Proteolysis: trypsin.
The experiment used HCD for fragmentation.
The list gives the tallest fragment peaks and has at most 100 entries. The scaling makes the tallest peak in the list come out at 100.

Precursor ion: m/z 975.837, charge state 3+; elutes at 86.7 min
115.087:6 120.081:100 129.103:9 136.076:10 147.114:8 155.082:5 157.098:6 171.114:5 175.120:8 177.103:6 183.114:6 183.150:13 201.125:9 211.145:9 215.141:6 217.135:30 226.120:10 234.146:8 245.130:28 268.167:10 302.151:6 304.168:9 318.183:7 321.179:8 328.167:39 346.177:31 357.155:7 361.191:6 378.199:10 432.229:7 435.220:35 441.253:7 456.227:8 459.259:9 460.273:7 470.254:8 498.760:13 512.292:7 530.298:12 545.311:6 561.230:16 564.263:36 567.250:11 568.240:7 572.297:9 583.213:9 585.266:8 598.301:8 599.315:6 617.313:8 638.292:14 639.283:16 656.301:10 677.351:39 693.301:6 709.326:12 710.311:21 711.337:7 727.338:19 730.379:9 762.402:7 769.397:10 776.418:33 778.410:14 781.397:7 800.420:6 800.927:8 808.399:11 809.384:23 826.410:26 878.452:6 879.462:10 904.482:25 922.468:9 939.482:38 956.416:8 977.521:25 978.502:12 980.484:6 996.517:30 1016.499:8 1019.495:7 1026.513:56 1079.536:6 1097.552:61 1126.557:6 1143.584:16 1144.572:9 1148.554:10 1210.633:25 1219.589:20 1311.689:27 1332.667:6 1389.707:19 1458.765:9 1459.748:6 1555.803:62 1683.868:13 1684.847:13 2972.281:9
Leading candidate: EVNNQAAVLGFVGAPFTLASYVIEGGSSK
Assignment confidence: 99%
Not ruled out: n/a
Matched intensity: 72%; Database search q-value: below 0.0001; Measured neutral mass: 2924.489 Da; Order not fixed by the main ion series: E1-Q5, G13-A14, S20-Y21
Assigned peaks: immonium F (120.081), y1-H2O (129.103), immonium Y (136.076), y1 (147.114), int. VG (157.098), int. AV (171.114), a2 (201.125), int. TL (215.141), int. PF-CO (217.135), int. GAP (226.120), y2 (234.146), int. PF (245.130), int. GFV (304.168), int. LGF (318.183), y3 (321.179), int. PFT-H2O (328.167), int. PFT (346.177), int. NNQ (357.155), int. GFVG (361.191), y4 (378.199), y5 (435.220), int. PFTL (459.259), int. PFTLA (530.298), y6 (564.263), b5-H2O (567.250), b5-NH3 (568.240), b5 (585.266), b6-H2O (638.292), b6-NH3 (639.283), b6 (656.301), y7 (677.351), b7-H2O (709.326), b7-NH3 (710.311), b7 (727.338), y15-H2O^2+ (769.397), y8 (776.418), y15^2+ (778.410), b8-H2O (808.399), b8-NH3 (809.384), b8 (826.410), b9-NH3 (922.468), b9 (939.482), b10-H2O (978.502), b10 (996.517), y10 (1026.513), y11-H2O (1079.536), y11 (1097.552), b11-NH3 (1126.557), b11 (1143.584), y12 (1210.633), y13 (1311.689), y14 (1458.765), y15 (1555.803), y17 (1683.868)